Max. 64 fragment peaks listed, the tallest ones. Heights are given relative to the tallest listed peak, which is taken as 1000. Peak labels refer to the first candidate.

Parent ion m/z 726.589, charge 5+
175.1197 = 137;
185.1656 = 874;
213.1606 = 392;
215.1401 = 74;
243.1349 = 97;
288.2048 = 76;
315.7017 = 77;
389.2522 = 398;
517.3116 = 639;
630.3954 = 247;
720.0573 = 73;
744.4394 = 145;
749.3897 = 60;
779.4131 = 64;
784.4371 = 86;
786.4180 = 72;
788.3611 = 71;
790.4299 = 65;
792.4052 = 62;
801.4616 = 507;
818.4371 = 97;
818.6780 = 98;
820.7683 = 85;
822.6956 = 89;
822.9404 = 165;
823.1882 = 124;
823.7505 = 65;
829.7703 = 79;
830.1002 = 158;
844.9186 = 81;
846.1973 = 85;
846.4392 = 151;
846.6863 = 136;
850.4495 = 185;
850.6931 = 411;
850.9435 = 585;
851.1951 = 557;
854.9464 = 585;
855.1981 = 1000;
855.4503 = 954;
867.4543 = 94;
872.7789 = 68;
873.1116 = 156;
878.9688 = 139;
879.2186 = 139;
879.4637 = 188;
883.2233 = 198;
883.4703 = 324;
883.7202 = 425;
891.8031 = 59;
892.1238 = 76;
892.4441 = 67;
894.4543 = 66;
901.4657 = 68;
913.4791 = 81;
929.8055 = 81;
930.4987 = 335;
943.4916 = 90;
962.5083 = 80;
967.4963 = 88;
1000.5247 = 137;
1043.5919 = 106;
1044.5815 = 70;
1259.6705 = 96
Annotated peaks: 185.1656 is a2 | 517.3116 is y4 | 801.4616 is y7 | 389.2522 is y3 | 213.1606 is b2 | 930.4987 is y8 | 630.3954 is y5 | 744.4394 is y6 | 1000.5247 is b26(3+) | 175.1197 is y1 | 1043.5919 is y9 | 1259.6705 is y11 | 943.4916 is b24(3+) | 784.4371 is y7-NH3 | 913.4791 is y8-NH3 | 962.5083 is b25(3+) | 315.7017 is y5(2+) | 288.2048 is y2 | 894.4543 is b15(2+)
Likeliest peptide: VLEESELARKEEMDKLLDKISELEGNLQTLR
Confidence: strong
Not ruled out: none found
Modified residues: none
Calculated monoisotopic mass: 3627.9029 Da
Bonds covered: 12 of 30
Residues whose order the peaks leave open: V1-L2, E3-K15, L16-I20, S21-E22

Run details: Sample species: Homo sapiens. The proteins were cleaved with trypsin. MS/MS fragmentation: HCD.